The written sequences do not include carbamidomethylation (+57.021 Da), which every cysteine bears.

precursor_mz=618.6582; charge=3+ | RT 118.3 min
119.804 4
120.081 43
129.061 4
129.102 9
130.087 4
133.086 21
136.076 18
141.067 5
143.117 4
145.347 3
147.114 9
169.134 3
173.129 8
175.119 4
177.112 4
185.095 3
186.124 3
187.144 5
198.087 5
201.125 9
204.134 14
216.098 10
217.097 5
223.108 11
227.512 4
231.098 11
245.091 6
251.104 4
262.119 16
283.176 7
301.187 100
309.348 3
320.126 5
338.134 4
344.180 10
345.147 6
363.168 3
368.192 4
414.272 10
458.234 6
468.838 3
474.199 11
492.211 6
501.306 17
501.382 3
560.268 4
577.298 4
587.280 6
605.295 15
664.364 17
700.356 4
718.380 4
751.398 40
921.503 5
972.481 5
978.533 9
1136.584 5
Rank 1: FNTEIIGTGGLSYSLPGK (confidence 99%)
Modified residues: none
Calculated monoisotopic mass: 1852.9571 Da
Protein: Small ribosomal subunit protein bS1m (MRP51, Q02950)
Protein positions: 196-213
Order not fixed by the main ion series: F1-N2, G7-T8, G10-L11
Marked peaks:
imm(F)	120.08
y1-H2O	129.10
y1-NH3	130.09
imm(Y)	136.08
y1	147.11
int LS-CO	173.13
y2-H2O	186.12
int NT-H2O	198.09
int LS	201.13
y2	204.13
int NT	216.10
int SY-CO	223.11
int TE	231.10
b2-NH3	245.09
int SY	251.10
b2	262.12
y3-H2O	283.18
y3	301.19
int SYS-H2O	320.13
int SYS	338.13
int TEI	344.18
b3	363.17
y4	414.27
b4-H2O	474.20
b4	492.21
y5	501.31
a5	577.30
b5-H2O	587.28
b5	605.30
y6	664.36
b6	718.38
y7	751.40
y9	921.50
b10-H2O	972.48
y10	978.53
y12	1136.58

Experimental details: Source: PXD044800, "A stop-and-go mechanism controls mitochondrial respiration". The sample was taken from Saccharomyces cerevisiae. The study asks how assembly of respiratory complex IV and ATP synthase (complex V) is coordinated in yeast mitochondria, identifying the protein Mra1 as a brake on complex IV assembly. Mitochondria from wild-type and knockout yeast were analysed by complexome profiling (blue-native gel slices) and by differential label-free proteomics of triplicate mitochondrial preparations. Experimental condition: material: mitochondria. enzyme=trypsin. The data come from Orbitrap Exploris 480.